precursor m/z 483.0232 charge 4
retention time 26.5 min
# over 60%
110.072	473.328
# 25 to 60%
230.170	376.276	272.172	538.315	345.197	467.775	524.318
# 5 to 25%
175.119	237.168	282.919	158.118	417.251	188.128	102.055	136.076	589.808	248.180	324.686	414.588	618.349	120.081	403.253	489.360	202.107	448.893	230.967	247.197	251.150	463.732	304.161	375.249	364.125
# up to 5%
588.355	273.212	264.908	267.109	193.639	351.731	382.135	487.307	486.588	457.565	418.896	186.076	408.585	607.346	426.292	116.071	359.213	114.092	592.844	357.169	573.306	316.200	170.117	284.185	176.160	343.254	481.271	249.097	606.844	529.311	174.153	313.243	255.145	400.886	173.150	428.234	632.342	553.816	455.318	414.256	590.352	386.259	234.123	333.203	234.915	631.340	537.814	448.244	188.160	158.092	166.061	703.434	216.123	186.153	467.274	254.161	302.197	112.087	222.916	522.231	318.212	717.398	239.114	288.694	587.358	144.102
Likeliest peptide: (+229.16)-N(+0.98)K(+229.16)MEIHEDPK(+229.16)
Probability correct: 99%
Not ruled out: n/a
Explained intensity: 50%; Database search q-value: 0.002; Protein: Myosin-binding protein C, fast-type (Mybpc2, Q5XKE0); Protein's organism: Mus musculus; Precursor neutral mass: 1928.064 Da; Order taken from the database: E4-I5
Peak identities:
- 102.055: immonium E
- 110.072: immonium H
- 230.170: whole tag
- 237.168: y2^2
- 345.197: b1
- 351.731: b2^2
- 364.125: internal HED-H2O
- 376.276: y1
- 382.135: internal HED
- 417.251: b3^2
- 455.318: y2-H2O
- 473.328: y2
- 529.311: b5-H2O^2
- 538.315: b5^2
- 588.355: y3
- 606.844: b6^2
- 607.346: b6^2+i
- 618.349: internal K(+229.16)ME
- 717.398: y4

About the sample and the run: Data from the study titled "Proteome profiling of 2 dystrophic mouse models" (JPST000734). Taxon: Mus musculus. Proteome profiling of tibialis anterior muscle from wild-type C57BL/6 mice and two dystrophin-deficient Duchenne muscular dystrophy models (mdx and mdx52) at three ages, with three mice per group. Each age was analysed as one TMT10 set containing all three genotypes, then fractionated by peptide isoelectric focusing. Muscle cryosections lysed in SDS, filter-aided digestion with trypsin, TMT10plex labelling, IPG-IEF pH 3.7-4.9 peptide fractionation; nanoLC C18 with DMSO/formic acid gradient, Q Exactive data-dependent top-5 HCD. Conditions of this sample: strain: C57BL/6 background; material: tibialis anterior muscle; health: mixed: healthy and Duchenne muscular dystrophy models; multiplexed genotypes: wild type, mdx, mdx52 (3 mice each); fraction: IEF fraction 59. enzyme=trypsin. Run on Q Exactive, fragmented with HCD.